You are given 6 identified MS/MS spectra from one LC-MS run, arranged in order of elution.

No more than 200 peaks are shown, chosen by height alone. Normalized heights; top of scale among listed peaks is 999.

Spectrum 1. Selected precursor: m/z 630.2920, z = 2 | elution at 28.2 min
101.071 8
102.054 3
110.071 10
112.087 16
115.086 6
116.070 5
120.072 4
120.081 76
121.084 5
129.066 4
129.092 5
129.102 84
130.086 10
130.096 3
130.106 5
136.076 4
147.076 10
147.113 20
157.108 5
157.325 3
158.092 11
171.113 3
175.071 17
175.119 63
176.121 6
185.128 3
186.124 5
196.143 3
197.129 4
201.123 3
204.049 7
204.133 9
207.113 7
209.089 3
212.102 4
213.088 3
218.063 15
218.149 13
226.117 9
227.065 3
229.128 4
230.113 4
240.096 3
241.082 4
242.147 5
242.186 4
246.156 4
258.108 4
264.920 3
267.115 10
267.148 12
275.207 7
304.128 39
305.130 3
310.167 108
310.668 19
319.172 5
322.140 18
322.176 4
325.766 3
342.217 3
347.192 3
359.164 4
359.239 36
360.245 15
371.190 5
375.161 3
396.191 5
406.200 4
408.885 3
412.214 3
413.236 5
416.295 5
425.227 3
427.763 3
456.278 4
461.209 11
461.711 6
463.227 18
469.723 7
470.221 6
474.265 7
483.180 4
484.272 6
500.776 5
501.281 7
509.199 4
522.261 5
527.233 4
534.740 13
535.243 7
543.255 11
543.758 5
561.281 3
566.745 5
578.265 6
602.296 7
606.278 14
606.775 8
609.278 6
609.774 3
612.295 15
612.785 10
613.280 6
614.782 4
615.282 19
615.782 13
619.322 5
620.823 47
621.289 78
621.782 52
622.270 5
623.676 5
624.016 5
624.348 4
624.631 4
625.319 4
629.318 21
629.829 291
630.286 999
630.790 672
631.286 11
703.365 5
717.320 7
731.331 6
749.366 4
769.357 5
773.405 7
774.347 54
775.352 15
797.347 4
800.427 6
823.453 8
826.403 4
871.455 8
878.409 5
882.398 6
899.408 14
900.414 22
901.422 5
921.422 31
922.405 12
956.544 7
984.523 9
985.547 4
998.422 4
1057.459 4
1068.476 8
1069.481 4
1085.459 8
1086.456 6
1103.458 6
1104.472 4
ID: SSFFGDRGSGSR, probability 0.99
Matched intensity: 22%; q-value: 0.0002
Peak annotations: 112.087 (imm. R-NH3), 120.081 (imm. F), 121.084 (imm. F M+1), 147.076 (a2), 157.108 (y1-H2O), 158.092 (y1-NH3), 175.071 (b2), 175.119 (y1), 176.121 (y1 M+1), 304.128 (b3-H2O), 305.130 (b3-H2O M+1), 310.167 (y6(2+)), 310.668 (y6(2+) M+1), 319.172 (y3), 322.140 (b3), 359.164 (y7-NH3(2+)), 396.191 (y8(2+)), 406.200 (y4), 461.209 (y9-NH3(2+)), 461.711 (y9-NH3(2+) M+1), 463.227 (y5), 469.723 (y9(2+)), 470.221 (y9(2+) M+1), 534.740 (y10-NH3(2+)), 535.243 (y10-NH3(2+) M+1), 543.255 (y10(2+)), 543.758 (y10(2+) M+1), 578.265 (y11-NH3(2+)), 602.296 (y6-NH3), 619.322 (y6), 621.289 (parent-H2O(2+)), 621.782 (parent-NH3(2+)), 717.320 (y7-NH3), 769.357 (a7), 774.347 (y8-NH3), 775.352 (y8-NH3 M+1), 797.347 (b7), 921.422 (y9-NH3), 998.422 (b10), 1068.476 (y10-NH3), 1069.481 (y10-NH3 M+1), 1085.459 (b11), 1086.456 (b11 M+1)

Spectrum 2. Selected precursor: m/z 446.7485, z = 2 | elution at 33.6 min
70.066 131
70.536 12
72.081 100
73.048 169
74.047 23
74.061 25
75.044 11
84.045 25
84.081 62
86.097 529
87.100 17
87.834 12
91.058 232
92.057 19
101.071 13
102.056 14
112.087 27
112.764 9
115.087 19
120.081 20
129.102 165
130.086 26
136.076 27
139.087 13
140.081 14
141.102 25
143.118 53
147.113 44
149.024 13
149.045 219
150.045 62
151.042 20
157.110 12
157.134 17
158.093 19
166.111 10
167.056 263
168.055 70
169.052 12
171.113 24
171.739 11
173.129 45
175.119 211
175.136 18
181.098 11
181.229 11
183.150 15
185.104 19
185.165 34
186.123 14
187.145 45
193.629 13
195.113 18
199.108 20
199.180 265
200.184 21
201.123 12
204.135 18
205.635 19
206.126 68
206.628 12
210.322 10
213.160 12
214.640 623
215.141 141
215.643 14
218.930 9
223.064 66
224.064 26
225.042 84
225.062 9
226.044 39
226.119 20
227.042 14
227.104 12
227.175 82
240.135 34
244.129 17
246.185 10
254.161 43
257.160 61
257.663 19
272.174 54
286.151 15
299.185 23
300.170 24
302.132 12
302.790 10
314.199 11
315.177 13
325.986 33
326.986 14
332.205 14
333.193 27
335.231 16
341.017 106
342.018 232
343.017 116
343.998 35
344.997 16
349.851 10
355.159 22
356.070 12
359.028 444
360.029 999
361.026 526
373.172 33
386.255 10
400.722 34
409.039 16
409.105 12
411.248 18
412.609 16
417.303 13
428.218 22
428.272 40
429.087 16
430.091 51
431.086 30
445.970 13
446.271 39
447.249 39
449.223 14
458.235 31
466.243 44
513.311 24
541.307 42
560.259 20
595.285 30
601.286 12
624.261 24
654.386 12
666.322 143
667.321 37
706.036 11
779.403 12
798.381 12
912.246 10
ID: LLAEYQR, probability 0.95
Matched intensity: 18%; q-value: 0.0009
Peak annotations: 84.045 (imm. E-H2O), 86.097 (imm. L/I), 87.100 (imm. L/I M+1), 101.071 (imm. Q), 102.056 (imm. E), 112.087 (imm. R-NH3), 136.076 (imm. Y), 157.110 (y1-H2O), 158.093 (y1-NH3), 175.119 (y1), 199.180 (a2), 200.184 (a2 M+1), 227.175 (b2), 286.151 (y2-NH3), 466.243 (y3), 595.285 (y4), 666.322 (y5), 667.321 (y5 M+1), 779.403 (y6)

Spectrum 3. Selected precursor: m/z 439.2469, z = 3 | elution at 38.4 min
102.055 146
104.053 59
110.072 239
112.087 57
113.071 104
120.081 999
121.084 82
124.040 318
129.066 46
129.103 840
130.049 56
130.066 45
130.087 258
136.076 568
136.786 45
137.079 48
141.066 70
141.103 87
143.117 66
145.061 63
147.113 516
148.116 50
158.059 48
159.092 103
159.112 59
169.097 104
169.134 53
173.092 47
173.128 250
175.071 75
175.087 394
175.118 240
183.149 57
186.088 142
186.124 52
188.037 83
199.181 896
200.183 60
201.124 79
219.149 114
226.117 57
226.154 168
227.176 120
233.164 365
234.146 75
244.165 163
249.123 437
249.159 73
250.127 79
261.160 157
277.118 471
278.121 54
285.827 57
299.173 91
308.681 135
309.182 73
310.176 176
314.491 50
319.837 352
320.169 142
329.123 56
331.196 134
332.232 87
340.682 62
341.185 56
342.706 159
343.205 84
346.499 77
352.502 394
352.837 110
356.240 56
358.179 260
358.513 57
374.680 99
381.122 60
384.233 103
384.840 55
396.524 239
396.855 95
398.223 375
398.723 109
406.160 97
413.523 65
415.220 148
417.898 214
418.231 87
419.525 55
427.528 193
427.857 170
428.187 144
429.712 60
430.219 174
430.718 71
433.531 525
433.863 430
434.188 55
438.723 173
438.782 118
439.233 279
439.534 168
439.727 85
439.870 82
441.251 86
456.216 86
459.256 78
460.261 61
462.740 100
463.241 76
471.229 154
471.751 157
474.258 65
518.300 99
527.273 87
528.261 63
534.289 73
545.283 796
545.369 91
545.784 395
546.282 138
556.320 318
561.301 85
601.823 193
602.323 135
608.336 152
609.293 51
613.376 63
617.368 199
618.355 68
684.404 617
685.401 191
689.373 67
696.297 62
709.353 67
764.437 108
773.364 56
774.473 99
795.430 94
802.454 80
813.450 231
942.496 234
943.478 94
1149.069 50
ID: LIFEEPKQSPK, probability 0.99
Matched intensity: 38%; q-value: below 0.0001
Peak annotations: 102.055 (imm. E), 120.081 (imm. F), 121.084 (imm. F M+1), 129.103 (y1-H2O), 130.087 (y1-NH3), 147.113 (y1), 148.116 (y1 M+1), 199.181 (a2), 200.183 (a2 M+1), 226.154 (y2-H2O), 227.176 (b2), 244.165 (y2), 331.196 (y3), 342.706 (y6(2+)), 343.205 (y6(2+) M+1), 398.223 (y7-H2O(2+)), 398.723 (y7-H2O(2+) M+1), 406.160 (FEE internal), 441.251 (y4-H2O), 459.256 (y4), 462.740 (y8-H2O(2+)), 463.241 (y8-H2O(2+) M+1), 471.751 (y8(2+)), 545.283 (y9(2+)), 545.784 (y9(2+) M+1), 546.282 (y9(2+) M+2), 601.823 (y10(2+)), 602.323 (y10(2+) M+1), 684.404 (y6), 685.401 (y6 M+1), 795.430 (y7-H2O), 813.450 (y7), 942.496 (y8)

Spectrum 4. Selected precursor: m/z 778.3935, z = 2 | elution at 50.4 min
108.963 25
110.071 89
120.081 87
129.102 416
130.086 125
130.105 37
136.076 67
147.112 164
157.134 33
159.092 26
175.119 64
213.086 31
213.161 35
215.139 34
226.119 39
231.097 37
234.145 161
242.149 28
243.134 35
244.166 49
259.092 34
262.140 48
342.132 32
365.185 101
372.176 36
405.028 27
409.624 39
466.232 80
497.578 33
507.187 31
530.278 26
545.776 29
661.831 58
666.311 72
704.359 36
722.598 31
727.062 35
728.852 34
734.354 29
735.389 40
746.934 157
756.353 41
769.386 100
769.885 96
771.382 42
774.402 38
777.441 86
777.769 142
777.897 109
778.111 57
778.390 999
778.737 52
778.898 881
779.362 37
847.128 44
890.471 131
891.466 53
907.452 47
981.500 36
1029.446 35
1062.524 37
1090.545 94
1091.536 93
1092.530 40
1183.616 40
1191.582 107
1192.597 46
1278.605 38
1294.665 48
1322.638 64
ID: SALRVTFDAETMSK, probability 0.90
Matched intensity: 64%; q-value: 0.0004
Peak annotations: 120.081 (imm. F), 129.102 (y1-H2O), 130.086 (y1-NH3), 130.105 (y1-H2O M+1), 147.112 (y1), 213.086 (ET-H2O internal), 231.097 (ET internal), 234.145 (y2), 244.166 (a3), 365.185 (y3), 466.232 (y4), 545.776 (b10(2+)), 661.831 (b12(2+)), 666.311 (y6), 769.386 (parent-H2O(2+)), 769.885 (parent-H2O(2+) M+1), 778.390 (parent(2+)), 778.898 (parent(2+) M+1), 890.471 (b8), 1029.446 (y9), 1090.545 (b10), 1191.582 (b11), 1322.638 (b12)

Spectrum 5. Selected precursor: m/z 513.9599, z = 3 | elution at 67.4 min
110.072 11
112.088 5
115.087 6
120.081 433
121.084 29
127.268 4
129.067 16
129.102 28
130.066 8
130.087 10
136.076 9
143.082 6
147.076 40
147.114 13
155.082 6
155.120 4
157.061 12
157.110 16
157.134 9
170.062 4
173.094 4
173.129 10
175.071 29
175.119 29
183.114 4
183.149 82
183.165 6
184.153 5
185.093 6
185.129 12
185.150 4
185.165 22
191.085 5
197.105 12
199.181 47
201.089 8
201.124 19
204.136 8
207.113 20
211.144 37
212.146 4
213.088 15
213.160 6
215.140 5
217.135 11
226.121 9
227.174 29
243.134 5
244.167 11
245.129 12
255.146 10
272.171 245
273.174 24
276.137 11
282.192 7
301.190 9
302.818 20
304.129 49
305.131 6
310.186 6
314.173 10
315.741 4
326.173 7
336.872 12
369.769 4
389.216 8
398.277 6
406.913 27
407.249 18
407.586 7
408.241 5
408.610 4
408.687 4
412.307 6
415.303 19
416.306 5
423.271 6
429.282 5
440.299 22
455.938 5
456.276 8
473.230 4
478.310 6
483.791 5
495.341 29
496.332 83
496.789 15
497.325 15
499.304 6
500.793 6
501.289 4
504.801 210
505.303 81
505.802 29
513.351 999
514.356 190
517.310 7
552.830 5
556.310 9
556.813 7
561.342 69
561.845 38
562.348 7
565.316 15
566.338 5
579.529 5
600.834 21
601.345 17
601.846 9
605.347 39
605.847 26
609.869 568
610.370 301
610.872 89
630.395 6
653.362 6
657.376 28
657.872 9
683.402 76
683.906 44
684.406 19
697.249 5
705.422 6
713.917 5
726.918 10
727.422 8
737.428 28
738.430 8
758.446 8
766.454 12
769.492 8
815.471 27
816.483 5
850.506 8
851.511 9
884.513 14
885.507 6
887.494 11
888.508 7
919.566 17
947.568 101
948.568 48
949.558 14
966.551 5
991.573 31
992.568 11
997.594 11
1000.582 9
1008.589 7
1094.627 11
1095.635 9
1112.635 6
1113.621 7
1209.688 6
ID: SSFPLPQLRLEPR, probability 0.99
Matched intensity: 53%; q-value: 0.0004
Peak annotations: 112.088 (imm. R-NH3), 120.081 (imm. F), 121.084 (imm. F M+1), 147.076 (a2), 157.061 (b2-H2O), 157.110 (y1-H2O), 175.071 (b2), 175.119 (y1), 183.149 (PL-CO internal), 184.153 (PL-CO internal M+1), 211.144 (PL internal), 212.146 (PL internal M+1), 215.140 (LE-CO internal), 217.135 (FP-CO internal), 226.121 (PQ internal), 243.134 (LE internal), 245.129 (FP internal), 255.146 (y2-NH3), 272.171 (y2), 273.174 (y2 M+1), 304.129 (b3-H2O), 305.131 (b3-H2O M+1), 406.913 (y10(3+)), 407.249 (y10(3+) M+1), 407.586 (y10(3+) M+2), 455.938 (y11(3+)), 456.276 (y7(2+)), 504.801 (y8(2+)), 505.303 (y8(2+) M+1), 505.802 (y8(2+) M+2), 552.830 (y9-NH3(2+)), 561.342 (y9(2+)), 561.845 (y9(2+) M+1), 562.348 (y9(2+) M+2), 609.869 (y10(2+)), 610.370 (y10(2+) M+1), 610.872 (y10(2+) M+2), 683.402 (y11(2+)), 683.906 (y11(2+) M+1), 684.406 (y11(2+) M+2), 726.918 (y12(2+)), 727.422 (y12(2+) M+1), 737.428 (PQLRLE internal), 738.430 (PQLRLE internal M+1), 766.454 (y6-NH3), 991.573 (y8-NH3), 992.568 (y8-NH3 M+1), 1008.589 (y8)

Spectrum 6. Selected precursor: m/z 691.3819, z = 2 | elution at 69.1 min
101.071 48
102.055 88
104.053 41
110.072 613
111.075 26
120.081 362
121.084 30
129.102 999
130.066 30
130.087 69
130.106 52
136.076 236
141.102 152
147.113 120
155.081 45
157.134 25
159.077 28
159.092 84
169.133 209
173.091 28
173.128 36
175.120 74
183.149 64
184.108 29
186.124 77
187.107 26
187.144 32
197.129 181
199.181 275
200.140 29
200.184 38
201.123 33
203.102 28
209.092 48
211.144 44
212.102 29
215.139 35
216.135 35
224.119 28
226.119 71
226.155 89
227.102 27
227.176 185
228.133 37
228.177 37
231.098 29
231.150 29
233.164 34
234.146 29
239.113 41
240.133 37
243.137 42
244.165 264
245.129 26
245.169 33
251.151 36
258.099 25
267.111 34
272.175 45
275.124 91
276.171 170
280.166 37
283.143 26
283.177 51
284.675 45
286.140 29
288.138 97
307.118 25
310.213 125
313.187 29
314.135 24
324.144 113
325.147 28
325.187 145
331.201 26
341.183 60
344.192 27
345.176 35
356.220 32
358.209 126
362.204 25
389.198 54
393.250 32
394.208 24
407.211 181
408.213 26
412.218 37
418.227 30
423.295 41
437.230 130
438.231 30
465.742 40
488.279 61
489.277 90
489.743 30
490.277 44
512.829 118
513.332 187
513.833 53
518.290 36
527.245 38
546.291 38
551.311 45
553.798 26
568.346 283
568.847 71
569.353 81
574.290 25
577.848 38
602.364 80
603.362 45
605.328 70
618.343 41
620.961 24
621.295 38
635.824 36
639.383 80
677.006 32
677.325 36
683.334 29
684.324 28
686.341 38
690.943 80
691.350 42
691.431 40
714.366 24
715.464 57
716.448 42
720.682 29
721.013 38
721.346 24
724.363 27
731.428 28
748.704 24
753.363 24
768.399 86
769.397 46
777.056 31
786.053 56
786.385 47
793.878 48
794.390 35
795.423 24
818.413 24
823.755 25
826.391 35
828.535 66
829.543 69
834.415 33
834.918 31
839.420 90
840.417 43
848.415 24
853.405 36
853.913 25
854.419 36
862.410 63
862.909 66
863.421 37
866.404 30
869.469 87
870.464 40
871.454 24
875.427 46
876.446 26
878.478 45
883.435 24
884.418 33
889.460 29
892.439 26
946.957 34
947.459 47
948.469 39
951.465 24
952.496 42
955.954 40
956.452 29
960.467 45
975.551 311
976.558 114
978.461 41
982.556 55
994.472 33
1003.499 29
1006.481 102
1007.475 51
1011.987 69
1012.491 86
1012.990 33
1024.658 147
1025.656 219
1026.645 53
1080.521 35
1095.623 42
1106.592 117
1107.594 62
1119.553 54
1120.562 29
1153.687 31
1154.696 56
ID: FKMPFLSISSPK, probability 0.90
Matched intensity: 25%; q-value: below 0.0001
Peak annotations: 104.053 (imm. M), 120.081 (imm. F), 121.084 (imm. F M+1), 129.102 (y1-H2O), 130.087 (y1-NH3), 130.106 (y1-H2O M+1), 147.113 (y1), 226.155 (y2-H2O), 244.165 (y2), 245.169 (y2 M+1), 276.171 (b2), 313.187 (y3-H2O), 331.201 (y3), 389.198 (b3-H2O), 407.211 (b3), 408.213 (b3 M+1), 418.227 (y4), 488.279 (y9(2+)), 553.798 (y10(2+)), 618.343 (y6), 731.428 (y7), 834.415 (b7-NH3), 975.551 (y9), 976.558 (y9 M+1), 1106.592 (y10), 1107.594 (y10 M+1)
Further peaks fit a co-eluting peptide: IWHHTFYNELRVAPEEHPVLLTEAPLNPK, 5+, precursor 690.97. Ions: 358.209 (y3), 437.230 (b3), 568.346 (y5), 574.290 (b4), 639.383 (y6), 869.469 (y8), 982.556 (y9)

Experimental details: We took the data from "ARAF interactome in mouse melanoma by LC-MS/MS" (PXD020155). Species sampled: Mus musculus. Conditions of this sample: strain: NRAS-mutated mouse melanoma cells; material: cultured melanoma cells; medium: HAM F-12 with 10% fetal bovine serum; extract: anti-ARAF immunoprecipitation, on-bead tryptic digest. Protein digestion was performed with trypsin. MS/MS on Q Exactive HF-X, fragmentation by HCD.